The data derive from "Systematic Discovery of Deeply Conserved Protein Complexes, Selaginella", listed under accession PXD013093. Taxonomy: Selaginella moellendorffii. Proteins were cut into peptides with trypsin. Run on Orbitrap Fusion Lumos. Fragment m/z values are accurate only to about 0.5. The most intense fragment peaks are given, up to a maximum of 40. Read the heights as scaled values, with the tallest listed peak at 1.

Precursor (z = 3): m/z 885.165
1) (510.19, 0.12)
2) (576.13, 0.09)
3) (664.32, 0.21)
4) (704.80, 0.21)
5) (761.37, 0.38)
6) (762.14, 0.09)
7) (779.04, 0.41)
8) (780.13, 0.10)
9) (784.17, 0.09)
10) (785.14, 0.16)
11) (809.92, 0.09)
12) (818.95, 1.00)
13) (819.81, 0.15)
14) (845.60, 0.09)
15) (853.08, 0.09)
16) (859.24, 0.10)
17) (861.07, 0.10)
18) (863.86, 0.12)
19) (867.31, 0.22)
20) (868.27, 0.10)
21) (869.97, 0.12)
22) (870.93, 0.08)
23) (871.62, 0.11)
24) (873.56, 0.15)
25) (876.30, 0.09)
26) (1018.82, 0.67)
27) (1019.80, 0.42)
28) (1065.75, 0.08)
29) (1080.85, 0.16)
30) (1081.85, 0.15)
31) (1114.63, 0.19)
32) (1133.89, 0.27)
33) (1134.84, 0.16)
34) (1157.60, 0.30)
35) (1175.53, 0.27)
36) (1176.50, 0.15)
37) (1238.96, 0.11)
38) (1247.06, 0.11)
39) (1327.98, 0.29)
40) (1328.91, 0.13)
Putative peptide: AVQKPIYNHVSGLLDPPELIQPPK, 90%
Molecular formula: C123H197N31O34
Theoretical neutral mass: 2652.4639 Da
Matched intensity: 42%
Backbone bonds with an ion: 6 of 23
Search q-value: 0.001
Protein match: Phosphoribulokinase (SELMODRAFT_182694, D8SU48)
Species: Selaginella moellendorffii
Precursor neutral mass: 2652.473 Da
Order not fixed by the main ion series: A1-P5, I6-V10, S11-L14, P17-Q21, P22-K24
Ions assigned:
- b10++, 576.13
- b13++ or y19-H2O+++, 704.80
- b14++, 761.37
- b15++, 818.95
- b16++, 867.31
- y9, 1018.82
- y9 13C, 1019.80
- y19++, 1065.75
- b21++, 1157.60